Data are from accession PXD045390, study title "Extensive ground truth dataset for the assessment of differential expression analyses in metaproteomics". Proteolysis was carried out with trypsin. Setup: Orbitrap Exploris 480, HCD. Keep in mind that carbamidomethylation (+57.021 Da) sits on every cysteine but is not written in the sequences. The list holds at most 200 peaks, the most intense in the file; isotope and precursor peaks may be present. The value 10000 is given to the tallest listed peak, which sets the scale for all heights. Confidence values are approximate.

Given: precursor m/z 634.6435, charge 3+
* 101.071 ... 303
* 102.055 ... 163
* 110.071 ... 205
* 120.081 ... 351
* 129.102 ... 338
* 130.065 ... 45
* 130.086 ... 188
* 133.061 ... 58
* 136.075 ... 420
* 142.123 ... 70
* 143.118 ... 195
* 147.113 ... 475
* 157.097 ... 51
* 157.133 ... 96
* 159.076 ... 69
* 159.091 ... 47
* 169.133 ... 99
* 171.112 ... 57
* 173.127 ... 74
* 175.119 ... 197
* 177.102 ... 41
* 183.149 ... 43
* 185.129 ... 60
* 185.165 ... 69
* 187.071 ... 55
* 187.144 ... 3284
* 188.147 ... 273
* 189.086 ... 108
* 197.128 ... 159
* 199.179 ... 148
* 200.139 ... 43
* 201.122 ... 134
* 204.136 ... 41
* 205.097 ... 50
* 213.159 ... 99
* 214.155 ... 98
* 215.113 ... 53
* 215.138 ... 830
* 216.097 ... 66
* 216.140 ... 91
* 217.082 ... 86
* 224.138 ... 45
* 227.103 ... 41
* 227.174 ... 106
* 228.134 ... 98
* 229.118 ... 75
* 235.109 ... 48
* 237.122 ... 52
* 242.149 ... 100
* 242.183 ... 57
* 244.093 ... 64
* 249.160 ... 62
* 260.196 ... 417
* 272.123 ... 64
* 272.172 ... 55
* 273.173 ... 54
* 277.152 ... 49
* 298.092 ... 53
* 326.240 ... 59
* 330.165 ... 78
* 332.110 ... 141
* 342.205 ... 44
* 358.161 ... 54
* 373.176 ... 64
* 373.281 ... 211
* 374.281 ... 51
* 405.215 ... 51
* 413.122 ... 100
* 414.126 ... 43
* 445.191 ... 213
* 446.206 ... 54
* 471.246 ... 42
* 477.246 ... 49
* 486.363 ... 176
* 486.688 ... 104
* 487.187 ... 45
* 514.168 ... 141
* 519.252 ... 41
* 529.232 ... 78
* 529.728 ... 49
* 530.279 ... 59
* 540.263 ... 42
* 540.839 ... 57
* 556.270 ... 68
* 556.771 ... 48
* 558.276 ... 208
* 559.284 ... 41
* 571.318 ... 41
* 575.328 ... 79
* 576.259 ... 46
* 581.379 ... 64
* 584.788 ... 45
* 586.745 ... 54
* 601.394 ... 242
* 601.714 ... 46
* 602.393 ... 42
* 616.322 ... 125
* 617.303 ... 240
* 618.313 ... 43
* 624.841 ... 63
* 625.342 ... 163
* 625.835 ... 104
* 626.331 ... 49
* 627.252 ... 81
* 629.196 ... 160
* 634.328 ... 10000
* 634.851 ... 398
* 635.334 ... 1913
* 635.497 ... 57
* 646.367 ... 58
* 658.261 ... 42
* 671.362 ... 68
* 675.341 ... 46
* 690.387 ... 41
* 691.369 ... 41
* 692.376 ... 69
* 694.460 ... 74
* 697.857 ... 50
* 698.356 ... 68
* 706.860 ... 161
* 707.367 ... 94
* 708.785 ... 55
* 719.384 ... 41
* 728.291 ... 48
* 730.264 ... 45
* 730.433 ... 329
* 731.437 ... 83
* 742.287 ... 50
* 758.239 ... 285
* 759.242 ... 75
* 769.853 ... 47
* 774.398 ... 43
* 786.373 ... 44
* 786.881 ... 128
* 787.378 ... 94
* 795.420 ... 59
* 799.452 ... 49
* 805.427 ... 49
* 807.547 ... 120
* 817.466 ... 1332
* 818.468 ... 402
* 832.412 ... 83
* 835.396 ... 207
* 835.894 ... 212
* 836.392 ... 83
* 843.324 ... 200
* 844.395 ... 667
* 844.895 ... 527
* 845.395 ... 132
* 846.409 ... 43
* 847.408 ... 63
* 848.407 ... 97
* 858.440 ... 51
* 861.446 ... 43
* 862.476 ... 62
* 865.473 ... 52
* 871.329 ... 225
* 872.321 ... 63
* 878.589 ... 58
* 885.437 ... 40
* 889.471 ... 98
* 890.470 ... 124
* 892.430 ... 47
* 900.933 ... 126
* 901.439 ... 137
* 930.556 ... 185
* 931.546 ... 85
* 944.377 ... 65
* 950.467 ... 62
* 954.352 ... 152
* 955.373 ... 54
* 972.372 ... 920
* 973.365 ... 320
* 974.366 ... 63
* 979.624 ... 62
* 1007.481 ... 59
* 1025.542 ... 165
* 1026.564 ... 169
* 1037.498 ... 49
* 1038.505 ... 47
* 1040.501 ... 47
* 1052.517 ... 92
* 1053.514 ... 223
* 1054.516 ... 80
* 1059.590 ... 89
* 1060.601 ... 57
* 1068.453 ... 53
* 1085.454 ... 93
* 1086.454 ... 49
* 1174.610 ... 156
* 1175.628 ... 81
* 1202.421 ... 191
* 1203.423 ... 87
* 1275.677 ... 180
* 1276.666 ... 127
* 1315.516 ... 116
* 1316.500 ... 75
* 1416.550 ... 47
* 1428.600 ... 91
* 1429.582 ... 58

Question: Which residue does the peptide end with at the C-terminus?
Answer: Lysine, symbol K.

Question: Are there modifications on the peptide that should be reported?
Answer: Modifications to report: none.

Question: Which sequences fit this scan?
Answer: TLDCHTDEISEDIIIK
Est. probability: 0.99

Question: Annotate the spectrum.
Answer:
187.144: y3++
817.466: y7
972.372: b8
215.138: b2
844.395: y14++
844.895: y14++ isotope
147.113: y1
260.196: y2
818.468: y7 isotope
129.102: y1-H2O
730.433: y6
601.394: y5
445.191: internal-DEIS
835.894: y14-H2O++ isotope
373.281: y3
835.396: y14-H2O++
110.071: H immonium
843.324: b7
130.086: y1-NH3
930.556: y8
1275.677: y11
486.363: y4
102.055: E immonium
706.860: y12++
197.128: b2-H2O
1174.610: y10
954.352: b8-H2O
199.179: internal-II-CO
332.110: internal-SED
514.168: internal-DCHT
901.439: y15++ isotope
201.122: internal-IS
845.395: y14++ 2nd isotope
786.881: y13++
900.933: y15++
227.174: internal-II
486.688: b8++
413.122: internal-DCH
707.367: y12++ isotope
787.378: y13++ isotope
1085.454: b9
216.140: b2 isotope
1059.590: y9
217.082: internal-TD
836.392: y14-H2O++ 2nd isotope
731.437: y6 isotope
627.252: b5
330.165: b3
229.118: internal-LD
173.127: internal-IS-CO
698.356: y12-NH3++
944.377: a8
1060.601: y9 isotope
708.785: b12++
358.161: internal-DEI
586.745: b10++
374.281: y3 isotope
697.857: y12-H2O++
799.452: y7-H2O
1086.454: b9 isotope
892.430: y15-NH3++
1416.550: b12
487.187: b8++ isotope
414.126: internal-DCH isotope
471.246: internal-EDII
602.393: y5 isotope
Likely interfering peptide: STTTALIAHILK (2+), giving b2 189.086, y5 581.379, y6 694.460, y7 807.547, y9 979.624